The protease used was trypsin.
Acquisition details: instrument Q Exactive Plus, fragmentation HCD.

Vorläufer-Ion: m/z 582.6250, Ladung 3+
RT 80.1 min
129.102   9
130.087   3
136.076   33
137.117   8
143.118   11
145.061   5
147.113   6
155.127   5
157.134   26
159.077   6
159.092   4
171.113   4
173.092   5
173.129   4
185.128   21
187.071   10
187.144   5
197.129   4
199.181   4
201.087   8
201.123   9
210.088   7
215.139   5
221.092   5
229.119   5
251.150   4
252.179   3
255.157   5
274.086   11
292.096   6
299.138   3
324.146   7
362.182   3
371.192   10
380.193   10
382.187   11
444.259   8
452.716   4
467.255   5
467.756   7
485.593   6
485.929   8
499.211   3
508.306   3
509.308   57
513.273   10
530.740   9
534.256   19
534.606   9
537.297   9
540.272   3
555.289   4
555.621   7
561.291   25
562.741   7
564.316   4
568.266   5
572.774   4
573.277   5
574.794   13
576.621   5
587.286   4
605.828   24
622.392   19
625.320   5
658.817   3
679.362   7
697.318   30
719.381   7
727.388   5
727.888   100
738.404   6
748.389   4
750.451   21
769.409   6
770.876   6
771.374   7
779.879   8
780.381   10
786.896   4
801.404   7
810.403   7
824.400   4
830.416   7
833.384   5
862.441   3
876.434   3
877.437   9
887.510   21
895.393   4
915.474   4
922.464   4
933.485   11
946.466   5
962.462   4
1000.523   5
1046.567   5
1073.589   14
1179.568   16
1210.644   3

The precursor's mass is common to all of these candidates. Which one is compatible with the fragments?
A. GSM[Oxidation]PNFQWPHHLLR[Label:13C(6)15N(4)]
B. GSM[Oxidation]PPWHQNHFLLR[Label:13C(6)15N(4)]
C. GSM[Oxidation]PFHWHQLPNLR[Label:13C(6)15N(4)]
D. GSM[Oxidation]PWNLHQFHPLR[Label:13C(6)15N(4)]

C fits best. b and y ion matches: 6 for A, 6 for B, 17 for C and 6 for D.

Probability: 99%
Fragment ions: 145.06 -> b2 | 159.09 -> imm(W) | 185.13 -> y1 | 255.16 -> y4(2+) | 274.09 -> b3-H2O | 292.10 -> b3 | 382.19 -> internal PFH | 444.26 -> y7(2+) | 485.59 -> y11(3+) | 485.93 -> y11(3+) isotope | 509.31 -> y4 | 534.61 -> y12(3+) | 537.30 -> y8(2+) | 561.29 -> p-CH4SO(3+) | 562.74 -> b9(2+) | 568.27 -> internal PFHW | 576.62 -> p-H2O(3+) | 605.83 -> y9(2+) | 622.39 -> y5 | 679.36 -> y10(2+) | 719.38 -> y11-NH3(2+) | 727.89 -> y11(2+) | 750.45 -> y6 | 769.41 -> y12-CH4SO(2+) | 801.40 -> y12(2+) | 833.38 -> internal PFHWHQ | 887.51 -> y7 | 1073.59 -> y8 | 1210.64 -> y9